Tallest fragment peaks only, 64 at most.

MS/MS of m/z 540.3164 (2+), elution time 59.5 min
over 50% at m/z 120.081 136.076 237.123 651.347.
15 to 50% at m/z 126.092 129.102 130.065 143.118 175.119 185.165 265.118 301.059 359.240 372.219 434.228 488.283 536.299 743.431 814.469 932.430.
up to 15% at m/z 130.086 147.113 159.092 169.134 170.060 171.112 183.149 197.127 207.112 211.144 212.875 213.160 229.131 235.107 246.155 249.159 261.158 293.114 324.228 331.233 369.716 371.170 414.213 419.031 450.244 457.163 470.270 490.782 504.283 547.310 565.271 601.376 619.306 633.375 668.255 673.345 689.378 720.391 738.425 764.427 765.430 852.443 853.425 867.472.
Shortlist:
- VIEHIQVNK 90%
Modified residues: none; Chemical formula: C48H82N14O14; Calculated monoisotopic mass: 1078.6135 Da; Mass error: +4.4 ppm; Matched intensity: 17%; Backbone bonds with an ion: 7 of 8; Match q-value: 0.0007; Source protein: Large ribosomal subunit protein uL22 (RPL17, P18621); Protein's organism: Homo sapiens; Peptide ends: one end was not made by the enzyme
Ions assigned:
m/z 147.113: y1
m/z 261.158: y2
m/z 488.283: y4
m/z 601.376: y5
m/z 738.425: y6
m/z 369.716: y6^2
m/z 867.472: y7
m/z 490.782: y8^2
m/z 213.160: b2
m/z 129.102: y1-H2O
m/z 130.086: y1-NH3
m/z 470.270: y4-H2O
m/z 185.165: a2

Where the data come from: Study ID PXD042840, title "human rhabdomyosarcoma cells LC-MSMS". The specimen is from Homo sapiens. Recorded for this sample: run type: blank. Digested with trypsin. Note that the data were acquired on Q Exactive HF with HCD fragmentation.